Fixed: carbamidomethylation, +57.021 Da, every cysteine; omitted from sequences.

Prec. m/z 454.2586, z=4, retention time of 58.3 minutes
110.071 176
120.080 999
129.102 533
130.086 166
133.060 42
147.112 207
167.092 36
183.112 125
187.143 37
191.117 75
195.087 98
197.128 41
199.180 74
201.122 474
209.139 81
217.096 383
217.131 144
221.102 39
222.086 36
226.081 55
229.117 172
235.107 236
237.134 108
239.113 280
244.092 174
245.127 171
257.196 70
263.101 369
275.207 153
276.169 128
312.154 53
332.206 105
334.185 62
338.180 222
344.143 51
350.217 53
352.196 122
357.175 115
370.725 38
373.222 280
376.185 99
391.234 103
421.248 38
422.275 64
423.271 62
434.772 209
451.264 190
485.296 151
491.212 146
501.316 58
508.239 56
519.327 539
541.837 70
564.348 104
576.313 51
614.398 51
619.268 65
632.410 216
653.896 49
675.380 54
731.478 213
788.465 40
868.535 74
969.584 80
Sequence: FDLDQLITHVLPFKK (confidence 99%)
Chemical formula: C87H136N20O22
Precursor mass error: -4.7 ppm
Matched intensity: 82%
Cleavages seen: 13 of 14
From protein: All-trans-retinol dehydrogenase [NAD(+)] ADH7 (ADH7, P40394)
Order not fixed by the main ion series: F1-D2
Peak labels:
Imm-H: 110.07
Imm-F: 120.08
y1-H2O: 129.10
y1-NH3: 130.09
y1: 147.11
internal-DL-CO: 201.12
internal-HV-CO: 209.14
internal-PF-CO: 217.13
internal-TH-H2O: 221.10
internal-DL: 229.12
a2: 235.11
internal-HV: 237.13
internal-TH: 239.11
internal-DQ: 244.09
internal-PF: 245.13
y2-H2O: 257.20
b2: 263.10
y2: 275.21
internal-FK: 276.17
internal-ITH-H2O: 334.19
internal-THV: 338.18
internal-DLD: 344.14
internal-HVL: 350.22
internal-ITH: 352.20
internal-LDQ: 357.18
internal-PFK: 373.22
b3: 376.19
y3: 422.28
y7^2+: 434.77
internal-ITHV: 451.26
y8^2+: 485.30
b4: 491.21
y4-H2O: 501.32
y4: 519.33
y9^2+: 541.84
b5: 619.27
y5: 632.41
y11-NH3^2+: 653.90
y6: 731.48
y7: 868.54
y8: 969.58

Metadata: The origin of the sample is Homo sapiens. The protease here was trypsin. Tandem mass spectra were obtained by HCD.